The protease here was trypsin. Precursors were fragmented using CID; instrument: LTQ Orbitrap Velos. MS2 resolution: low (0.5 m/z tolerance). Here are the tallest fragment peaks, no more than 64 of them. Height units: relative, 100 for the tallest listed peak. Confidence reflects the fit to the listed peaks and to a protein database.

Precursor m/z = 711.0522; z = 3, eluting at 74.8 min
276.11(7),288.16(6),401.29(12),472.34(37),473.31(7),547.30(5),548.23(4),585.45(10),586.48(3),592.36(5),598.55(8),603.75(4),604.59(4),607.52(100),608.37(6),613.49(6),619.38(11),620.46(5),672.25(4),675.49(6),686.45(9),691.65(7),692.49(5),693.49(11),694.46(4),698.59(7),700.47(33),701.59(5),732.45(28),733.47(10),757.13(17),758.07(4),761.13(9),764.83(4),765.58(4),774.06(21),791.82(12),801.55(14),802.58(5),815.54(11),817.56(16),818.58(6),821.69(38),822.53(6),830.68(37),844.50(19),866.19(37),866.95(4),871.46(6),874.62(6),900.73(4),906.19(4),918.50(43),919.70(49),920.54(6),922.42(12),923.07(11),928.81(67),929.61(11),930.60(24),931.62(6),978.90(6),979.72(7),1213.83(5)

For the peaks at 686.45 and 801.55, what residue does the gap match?
Peak-to-peak difference 115.10; matches aspartate (D), residue mass 115.03.

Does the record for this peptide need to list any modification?
No reportable modification.

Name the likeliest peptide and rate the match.
FQPVFIGEPSVEDTIAILR, probability 0.99

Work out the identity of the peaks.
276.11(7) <b2>,288.16(6) <y2>,401.29(12) <y3>,472.34(37) <y4 or b4>,473.31(7) <?>,547.30(5) <?>,548.23(4) <?>,585.45(10) <y5>,586.48(3) <y5 13C>,592.36(5) <b11-H2O²⁺>,598.55(8) <y11-H2O²⁺>,603.75(4) <?>,604.59(4) <?>,607.52(100) <y11²⁺>,608.37(6) <?>,613.49(6) <?>,619.38(11) <b5>,620.46(5) <b5 13C>,672.25(4) <?>,675.49(6) <?>,686.45(9) <y6>,691.65(7) <?>,692.49(5) <?>,693.49(11) <?>,694.46(4) <?>,698.59(7) <?>,700.47(33) <y13²⁺>,701.59(5) <?>,732.45(28) <b6>,733.47(10) <b6 13C>,757.13(17) <y14²⁺>,758.07(4) <?>,761.13(9) <?>,764.83(4) <?>,765.58(4) <?>,774.06(21) <b14²⁺>,791.82(12) <?>,801.55(14) <y7>,802.58(5) <y7 13C>,815.54(11) <?>,817.56(16) <?>,818.58(6) <?>,821.69(38) <b15-H2O²⁺ or y15-H2O²⁺>,822.53(6) <?>,830.68(37) <y15²⁺ or b15²⁺>,844.50(19) <?>,866.19(37) <b16²⁺>,866.95(4) <?>,871.46(6) <?>,874.62(6) <?>,900.73(4) <?>,906.19(4) <?>,918.50(43) <b8>,919.70(49) <y17-H2O²⁺>,920.54(6) <?>,922.42(12) <b17²⁺>,923.07(11) <?>,928.81(67) <y17²⁺>,929.61(11) <?>,930.60(24) <y8>,931.62(6) <y8 13C>,978.90(6) <?>,979.72(7) <?>,1213.83(5) <y11>

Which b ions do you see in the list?
b2, b5, b6, b8, b14, b16 and b17.

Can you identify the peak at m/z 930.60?
m/z 930.60 = y8; the last 8 residues (EDTIAILR), charge 1+.